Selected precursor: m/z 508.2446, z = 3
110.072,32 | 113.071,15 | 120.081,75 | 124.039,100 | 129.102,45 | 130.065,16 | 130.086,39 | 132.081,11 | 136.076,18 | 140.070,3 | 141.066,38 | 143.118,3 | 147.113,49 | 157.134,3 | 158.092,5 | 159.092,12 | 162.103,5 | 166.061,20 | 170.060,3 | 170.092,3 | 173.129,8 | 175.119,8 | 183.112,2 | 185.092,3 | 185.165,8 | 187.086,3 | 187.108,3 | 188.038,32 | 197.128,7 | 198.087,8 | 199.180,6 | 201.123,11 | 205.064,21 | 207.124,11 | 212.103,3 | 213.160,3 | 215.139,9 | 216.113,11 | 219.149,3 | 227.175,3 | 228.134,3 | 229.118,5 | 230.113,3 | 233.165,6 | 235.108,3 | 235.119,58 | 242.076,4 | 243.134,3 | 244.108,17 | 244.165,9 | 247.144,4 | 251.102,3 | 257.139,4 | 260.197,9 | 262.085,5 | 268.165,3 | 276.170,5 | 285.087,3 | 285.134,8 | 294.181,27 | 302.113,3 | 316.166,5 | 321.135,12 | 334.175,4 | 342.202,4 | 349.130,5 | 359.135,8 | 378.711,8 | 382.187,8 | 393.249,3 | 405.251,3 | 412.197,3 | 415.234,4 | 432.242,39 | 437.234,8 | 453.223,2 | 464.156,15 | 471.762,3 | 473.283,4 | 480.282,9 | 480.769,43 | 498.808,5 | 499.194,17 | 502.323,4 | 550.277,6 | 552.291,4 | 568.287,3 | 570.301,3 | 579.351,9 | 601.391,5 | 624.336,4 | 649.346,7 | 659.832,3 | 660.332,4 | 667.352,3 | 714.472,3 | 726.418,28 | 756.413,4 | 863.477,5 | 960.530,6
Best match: GM[+15.9949]GWDPHFVSVFK
Conf.: high, 99%
Modifications: oxidation on M2
Molecular formula: C72H99N17O18S
Monoisotopic mass: 1521.7075 Da
Precursor error: +3.0 ppm
Share of listed intensity explained: 49%
Backbone bonds with an ion: 10 of 12
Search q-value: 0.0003
Precursor neutral mass: 1521.712 Da
Order not shown by the fragments: G1-M2, W4-D5
Peak annotations: 120.081 immonium F, 147.113 y1, 129.102 y1-H2O, 480.769 y8^2, 432.242 y7^2, 130.086 y1-NH3, 141.066 b2-CH4SO, 110.072 immonium H, 726.418 y6, 294.181 y2, 205.064 b2, 499.194 b5-CH4SO, 159.092 immonium W, 480.282 y4, 579.351 y5, 198.087 b3-CH4SO, 382.187 int PHF, 359.135 int GWD, 197.128 y3^2, 960.530 y8, 863.477 y7, 262.085 b3, 316.166 int FVS-H2O, 276.170 y2-H2O, 334.175 int FVS, 660.332 y11^2 iso1, 393.249 y3, 568.287 int PHFVS, 659.832 y11^2, 471.762 y8-H2O^2, 667.352 int PHFVSV

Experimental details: The protein sample was treated with trypsin for digestion. Peptides were fragmented with HCD and the spectra were recorded on Q Exactive.